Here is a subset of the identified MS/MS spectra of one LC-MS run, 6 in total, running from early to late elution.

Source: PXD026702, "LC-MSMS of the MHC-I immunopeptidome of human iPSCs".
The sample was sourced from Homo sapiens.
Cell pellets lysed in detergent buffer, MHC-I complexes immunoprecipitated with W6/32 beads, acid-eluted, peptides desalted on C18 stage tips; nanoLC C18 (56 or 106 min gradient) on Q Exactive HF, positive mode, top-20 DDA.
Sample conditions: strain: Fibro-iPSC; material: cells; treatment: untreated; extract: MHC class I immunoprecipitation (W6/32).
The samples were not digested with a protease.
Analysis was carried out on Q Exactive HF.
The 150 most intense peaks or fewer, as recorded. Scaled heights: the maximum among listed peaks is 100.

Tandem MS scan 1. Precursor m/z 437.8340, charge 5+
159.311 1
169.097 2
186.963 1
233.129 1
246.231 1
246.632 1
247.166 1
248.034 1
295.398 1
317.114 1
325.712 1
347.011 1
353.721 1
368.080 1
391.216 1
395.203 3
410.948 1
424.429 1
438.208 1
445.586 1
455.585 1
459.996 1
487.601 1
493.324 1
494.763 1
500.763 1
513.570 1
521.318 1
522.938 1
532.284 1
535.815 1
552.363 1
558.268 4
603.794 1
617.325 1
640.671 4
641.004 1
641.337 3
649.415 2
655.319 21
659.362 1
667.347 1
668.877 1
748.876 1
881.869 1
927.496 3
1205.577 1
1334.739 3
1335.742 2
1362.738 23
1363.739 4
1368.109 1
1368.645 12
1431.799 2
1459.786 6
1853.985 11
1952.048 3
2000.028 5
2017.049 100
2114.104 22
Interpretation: APPARPVKGAYREHPYGRY, probability 0.90
Peak identities: 395.203 -> y3; 558.268 -> y4; 655.319 -> y5; 1368.645 -> y11; 748.876 -> y12++; 640.671 -> y16+++; 2017.049 -> y17; 2114.104 -> y18; 169.097 -> b2; 2000.028 -> y17-NH3; 521.318 -> internal PARPV; 649.415 -> internal PARPVK; 641.004 -> y16+++ 13C

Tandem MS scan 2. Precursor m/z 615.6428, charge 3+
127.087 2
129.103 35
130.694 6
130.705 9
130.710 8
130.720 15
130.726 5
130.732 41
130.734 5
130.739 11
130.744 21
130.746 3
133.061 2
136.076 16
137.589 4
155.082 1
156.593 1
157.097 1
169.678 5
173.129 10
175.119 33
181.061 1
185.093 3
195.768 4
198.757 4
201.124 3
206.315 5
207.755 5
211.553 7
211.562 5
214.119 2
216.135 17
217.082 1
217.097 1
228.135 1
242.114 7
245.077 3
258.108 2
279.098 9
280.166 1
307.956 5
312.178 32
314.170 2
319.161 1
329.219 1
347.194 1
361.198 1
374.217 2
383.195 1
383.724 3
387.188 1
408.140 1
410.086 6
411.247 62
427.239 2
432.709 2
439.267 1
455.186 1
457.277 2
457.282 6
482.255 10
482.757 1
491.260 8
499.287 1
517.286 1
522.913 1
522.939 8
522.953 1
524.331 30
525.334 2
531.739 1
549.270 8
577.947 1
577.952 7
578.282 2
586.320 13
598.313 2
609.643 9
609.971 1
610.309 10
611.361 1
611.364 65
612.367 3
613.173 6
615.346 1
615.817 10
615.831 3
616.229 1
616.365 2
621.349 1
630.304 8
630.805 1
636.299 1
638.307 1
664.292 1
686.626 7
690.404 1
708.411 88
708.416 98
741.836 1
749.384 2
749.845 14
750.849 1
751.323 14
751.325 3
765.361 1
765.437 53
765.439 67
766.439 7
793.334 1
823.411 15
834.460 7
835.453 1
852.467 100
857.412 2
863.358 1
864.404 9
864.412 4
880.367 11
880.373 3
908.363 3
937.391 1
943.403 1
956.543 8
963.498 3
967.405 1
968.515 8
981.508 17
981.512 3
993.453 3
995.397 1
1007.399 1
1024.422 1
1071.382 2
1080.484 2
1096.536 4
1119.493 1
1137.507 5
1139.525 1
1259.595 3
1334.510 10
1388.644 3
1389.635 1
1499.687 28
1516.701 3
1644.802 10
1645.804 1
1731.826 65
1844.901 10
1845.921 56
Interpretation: ISKQEYDESGPSIVHR, probability 0.99
Peak identities: 175.119 -> y1; 312.178 -> y2; 156.593 -> y2++; 411.247 -> y3; 524.331 -> y4; 611.364 -> y5; 708.416 -> y6; 765.437 -> y7; 852.467 -> y8; 981.512 -> y9; 491.260 -> y9++; 1096.536 -> y10; 1259.595 -> y11; 630.304 -> y11++; 1388.644 -> y12; 1516.701 -> y13; 1644.802 -> y14; 1731.826 -> y15; 577.947 -> y15+++; 201.124 -> b2; 329.219 -> b3; 457.277 -> b4; 586.320 -> b5; 749.384 -> b6; 864.412 -> b7; 432.709 -> b7++; 993.453 -> b8; 1080.484 -> b9; 1137.507 -> b10; 690.404 -> y6-H2O; 374.217 -> y7-H2O++; 834.460 -> y8-H2O; 963.498 -> y9-H2O; 482.255 -> y9-H2O++; 1499.687 -> y13-NH3; 749.845 -> y13-H2O++; 857.412 -> y15-H2O++; 439.267 -> b4-H2O; 531.739 -> b9-H2O++; 1119.493 -> b10-H2O; 173.129 -> a2; 609.643 -> precursor-H2O+++; 127.087 -> internal GP-CO; 155.082 -> internal GP; 157.097 -> internal PS-CO; 185.093 -> internal PS; 216.135 -> internal SK; 217.082 -> internal ES; 242.114 -> internal SGP; 245.077 -> internal DE; 258.108 -> internal QE; 279.098 -> internal YD; 408.140 -> internal EYD; 549.270 -> internal KQEY; 136.076 -> imm(Y); 482.757 -> y9-H2O++ 13C; 525.334 -> y4 13C; 578.282 -> y15+++ 13C; 612.367 -> y5 13C; 630.805 -> y11++ 13C; 766.439 -> y7 13C; 1645.804 -> y14 13C

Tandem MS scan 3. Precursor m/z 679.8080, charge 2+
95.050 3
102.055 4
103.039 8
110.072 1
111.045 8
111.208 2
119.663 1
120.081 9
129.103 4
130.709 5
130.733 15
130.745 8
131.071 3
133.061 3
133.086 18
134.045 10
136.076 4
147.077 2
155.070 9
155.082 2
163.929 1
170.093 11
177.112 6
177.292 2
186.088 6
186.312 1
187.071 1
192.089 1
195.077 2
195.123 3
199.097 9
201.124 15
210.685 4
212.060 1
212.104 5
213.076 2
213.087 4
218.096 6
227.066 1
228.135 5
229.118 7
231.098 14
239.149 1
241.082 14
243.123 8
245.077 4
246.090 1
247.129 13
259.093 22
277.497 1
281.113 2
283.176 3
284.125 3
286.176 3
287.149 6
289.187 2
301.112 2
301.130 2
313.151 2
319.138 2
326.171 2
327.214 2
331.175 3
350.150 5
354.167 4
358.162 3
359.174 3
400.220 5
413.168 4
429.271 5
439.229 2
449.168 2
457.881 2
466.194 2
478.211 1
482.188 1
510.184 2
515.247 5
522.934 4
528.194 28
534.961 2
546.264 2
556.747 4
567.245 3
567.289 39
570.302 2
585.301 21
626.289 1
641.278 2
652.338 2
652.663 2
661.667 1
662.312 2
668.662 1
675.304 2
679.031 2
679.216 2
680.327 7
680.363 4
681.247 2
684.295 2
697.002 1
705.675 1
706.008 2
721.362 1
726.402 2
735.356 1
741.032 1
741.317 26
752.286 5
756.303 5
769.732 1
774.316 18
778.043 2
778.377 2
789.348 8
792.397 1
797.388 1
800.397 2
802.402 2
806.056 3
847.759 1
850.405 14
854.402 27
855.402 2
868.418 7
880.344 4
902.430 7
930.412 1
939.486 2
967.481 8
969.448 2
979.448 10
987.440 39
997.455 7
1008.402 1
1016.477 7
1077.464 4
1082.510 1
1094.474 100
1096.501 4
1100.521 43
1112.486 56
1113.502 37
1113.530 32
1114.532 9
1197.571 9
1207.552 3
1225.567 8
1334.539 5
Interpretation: EELGRPGEEDLD, probability 0.99
Peak identities: 134.045 -> y1; 247.129 -> y2; 774.316 -> y7; 930.412 -> y8; 987.440 -> y9; 1100.521 -> y10; 259.093 -> b2; 585.301 -> b5; 868.418 -> b8; 997.455 -> b9; 1112.486 -> b10; 556.747 -> b10++; 1225.567 -> b11; 229.118 -> y2-H2O; 756.303 -> y7-H2O; 1082.510 -> y10-H2O; 241.082 -> b2-H2O; 354.167 -> b3-H2O; 567.289 -> b5-H2O; 721.362 -> b7-H2O; 850.405 -> b8-H2O; 979.448 -> b9-H2O; 1094.474 -> b10-H2O; 1207.552 -> b11-H2O; 102.055 -> a1; 231.098 -> a2; 1197.571 -> a11; 155.082 -> internal PG; 187.071 -> internal GE; 227.066 -> internal ED-H2O; 245.077 -> internal ED; 284.125 -> internal PGE; 327.214 -> internal LGR; 358.162 -> internal EDL; 413.168 -> internal PGEE; 528.194 -> internal PGEED; 641.278 -> internal PGEEDL

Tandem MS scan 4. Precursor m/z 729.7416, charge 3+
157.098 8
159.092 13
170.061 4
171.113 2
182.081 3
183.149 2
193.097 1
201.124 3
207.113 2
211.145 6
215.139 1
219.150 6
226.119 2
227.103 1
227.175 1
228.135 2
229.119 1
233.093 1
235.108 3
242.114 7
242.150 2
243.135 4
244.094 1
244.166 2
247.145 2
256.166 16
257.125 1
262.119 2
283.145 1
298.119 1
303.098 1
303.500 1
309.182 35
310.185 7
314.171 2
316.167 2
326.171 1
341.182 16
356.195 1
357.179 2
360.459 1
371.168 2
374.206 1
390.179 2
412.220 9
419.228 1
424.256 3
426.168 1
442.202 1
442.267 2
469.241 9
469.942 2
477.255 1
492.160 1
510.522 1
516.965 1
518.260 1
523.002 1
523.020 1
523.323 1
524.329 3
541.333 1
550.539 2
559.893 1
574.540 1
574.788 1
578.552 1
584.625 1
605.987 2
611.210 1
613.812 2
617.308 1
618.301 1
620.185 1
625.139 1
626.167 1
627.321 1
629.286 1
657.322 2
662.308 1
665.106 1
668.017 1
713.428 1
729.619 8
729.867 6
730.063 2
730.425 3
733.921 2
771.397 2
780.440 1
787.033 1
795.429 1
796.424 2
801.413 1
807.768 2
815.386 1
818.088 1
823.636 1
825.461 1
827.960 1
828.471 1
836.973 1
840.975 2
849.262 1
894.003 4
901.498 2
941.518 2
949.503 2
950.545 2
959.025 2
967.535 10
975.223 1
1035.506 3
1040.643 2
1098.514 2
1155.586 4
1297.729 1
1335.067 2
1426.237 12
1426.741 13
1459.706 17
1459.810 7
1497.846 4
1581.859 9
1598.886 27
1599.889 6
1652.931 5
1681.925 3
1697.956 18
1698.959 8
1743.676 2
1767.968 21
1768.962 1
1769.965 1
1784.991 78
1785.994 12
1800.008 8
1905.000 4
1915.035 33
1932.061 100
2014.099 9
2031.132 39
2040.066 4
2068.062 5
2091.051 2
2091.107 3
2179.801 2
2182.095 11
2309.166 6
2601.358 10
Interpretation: GVVFSVTTVDLKRKPADLQN, probability 0.90
Peak identities: 374.206 -> y3; 657.322 -> y6; 941.518 -> y8; 1297.729 -> y11; 1497.846 -> y13; 1598.886 -> y14; 1697.956 -> y15; 1784.991 -> y16; 1932.061 -> y17; 2031.132 -> y18; 157.098 -> b2; 256.166 -> b3; 244.094 -> y2-NH3; 356.195 -> y3-H2O; 357.179 -> y3-NH3; 1581.859 -> y14-NH3; 840.975 -> y15-NH3++; 1767.968 -> y16-NH3; 1915.035 -> y17-NH3; 2014.099 -> y18-NH3; 201.124 -> internal VT; 207.113 -> internal FS-CO; 219.150 -> internal VF-CO; 229.119 -> internal DL; 235.108 -> internal FS; 242.150 -> internal LQ; 247.145 -> internal VF; 412.220 -> internal KPAD; 1599.889 -> y14 13C; 1698.959 -> y15 13C; 1768.962 -> y16-NH3 13C; 1769.965 -> y16-NH3 13C2; 1785.994 -> y16 13C

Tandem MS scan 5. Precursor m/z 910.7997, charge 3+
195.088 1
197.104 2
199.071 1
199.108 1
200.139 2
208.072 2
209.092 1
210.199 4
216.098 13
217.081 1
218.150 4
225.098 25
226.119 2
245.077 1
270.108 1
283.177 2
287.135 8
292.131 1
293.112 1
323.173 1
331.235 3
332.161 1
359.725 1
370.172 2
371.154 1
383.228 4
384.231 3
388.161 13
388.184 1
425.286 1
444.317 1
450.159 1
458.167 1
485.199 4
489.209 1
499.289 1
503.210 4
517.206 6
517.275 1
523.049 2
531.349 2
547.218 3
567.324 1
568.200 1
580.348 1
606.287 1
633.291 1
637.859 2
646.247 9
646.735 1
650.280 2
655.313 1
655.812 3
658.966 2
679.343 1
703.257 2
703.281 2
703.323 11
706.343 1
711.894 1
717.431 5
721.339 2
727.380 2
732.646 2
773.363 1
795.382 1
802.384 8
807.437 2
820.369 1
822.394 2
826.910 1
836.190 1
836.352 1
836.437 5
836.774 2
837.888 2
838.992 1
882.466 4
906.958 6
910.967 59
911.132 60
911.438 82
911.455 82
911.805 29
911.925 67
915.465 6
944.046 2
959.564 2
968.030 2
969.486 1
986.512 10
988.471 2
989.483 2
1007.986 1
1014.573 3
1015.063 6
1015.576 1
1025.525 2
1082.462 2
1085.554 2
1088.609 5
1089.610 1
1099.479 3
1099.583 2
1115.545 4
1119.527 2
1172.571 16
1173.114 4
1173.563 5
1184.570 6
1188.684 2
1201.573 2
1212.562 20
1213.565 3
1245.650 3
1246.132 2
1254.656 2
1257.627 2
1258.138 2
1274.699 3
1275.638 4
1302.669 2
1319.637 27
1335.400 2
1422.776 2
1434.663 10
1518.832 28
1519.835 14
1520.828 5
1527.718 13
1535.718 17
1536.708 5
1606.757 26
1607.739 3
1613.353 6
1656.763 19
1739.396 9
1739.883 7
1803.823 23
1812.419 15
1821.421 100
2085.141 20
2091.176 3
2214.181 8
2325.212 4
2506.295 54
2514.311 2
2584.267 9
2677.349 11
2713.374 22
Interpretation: SHYEEGPGKNLPFSVENKWSLLAK, probability 0.99
Peak identities: 218.150 -> y2; 331.235 -> y3; 444.317 -> y4; 531.349 -> y5; 717.431 -> y6; 959.564 -> y8; 1088.609 -> y9; 1274.699 -> y11; 637.859 -> y11++; 1518.832 -> y13; 1014.573 -> y18++; 2085.141 -> y19; 2214.181 -> y20; 2506.295 -> y22; 225.098 -> b2; 388.161 -> b3; 517.206 -> b4; 646.247 -> b5; 703.257 -> b6; 1099.479 -> b10; 1212.562 -> b11; 655.313 -> b12++; 2584.267 -> b23; 200.139 -> y2-H2O; 2325.212 -> y21-H2O; 1082.462 -> b10-NH3; 197.104 -> a2; 489.209 -> a4; 1184.570 -> a11; 283.177 -> internal PGK; 332.161 -> internal PFS; 1089.610 -> y9 13C; 1213.565 -> b11 13C; 1519.835 -> y13 13C; 1520.828 -> y13 13C2

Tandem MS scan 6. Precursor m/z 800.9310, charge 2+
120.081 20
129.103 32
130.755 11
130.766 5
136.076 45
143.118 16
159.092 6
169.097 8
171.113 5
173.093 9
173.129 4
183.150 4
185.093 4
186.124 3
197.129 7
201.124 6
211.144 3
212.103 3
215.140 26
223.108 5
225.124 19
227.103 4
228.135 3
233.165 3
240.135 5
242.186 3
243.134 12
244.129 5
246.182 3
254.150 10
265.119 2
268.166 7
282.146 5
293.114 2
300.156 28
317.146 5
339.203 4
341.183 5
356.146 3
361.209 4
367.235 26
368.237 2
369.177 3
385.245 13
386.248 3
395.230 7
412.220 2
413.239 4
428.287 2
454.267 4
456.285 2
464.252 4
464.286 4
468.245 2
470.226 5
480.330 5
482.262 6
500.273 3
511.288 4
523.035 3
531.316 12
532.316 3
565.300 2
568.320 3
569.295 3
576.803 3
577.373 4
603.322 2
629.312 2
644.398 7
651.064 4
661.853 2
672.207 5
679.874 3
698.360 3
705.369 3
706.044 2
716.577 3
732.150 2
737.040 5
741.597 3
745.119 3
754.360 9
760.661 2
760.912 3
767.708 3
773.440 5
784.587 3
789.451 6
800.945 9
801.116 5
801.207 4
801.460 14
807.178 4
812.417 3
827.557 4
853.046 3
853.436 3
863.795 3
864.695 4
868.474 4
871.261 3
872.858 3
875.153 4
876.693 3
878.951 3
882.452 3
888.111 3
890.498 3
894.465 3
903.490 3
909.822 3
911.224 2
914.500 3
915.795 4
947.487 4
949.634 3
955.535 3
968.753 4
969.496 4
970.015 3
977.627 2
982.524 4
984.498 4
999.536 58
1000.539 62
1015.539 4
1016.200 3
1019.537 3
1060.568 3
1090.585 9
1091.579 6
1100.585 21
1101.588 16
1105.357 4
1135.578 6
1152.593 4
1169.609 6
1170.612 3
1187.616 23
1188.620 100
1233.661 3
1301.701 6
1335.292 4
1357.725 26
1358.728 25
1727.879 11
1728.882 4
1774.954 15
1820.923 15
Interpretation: TAAPAVAETPDIKLFG, probability 0.90
Peak identities: 223.108 -> y2; 464.286 -> y4; 577.373 -> y5; 789.451 -> y7; 890.498 -> y8; 1019.537 -> y9; 1090.585 -> y10; 1357.725 -> y13; 173.093 -> b2; 244.129 -> b3; 341.183 -> b4; 412.220 -> b5; 511.288 -> b6; 812.417 -> b9; 120.081 -> imm(F); 1091.579 -> y10 13C; 1358.728 -> y13 13C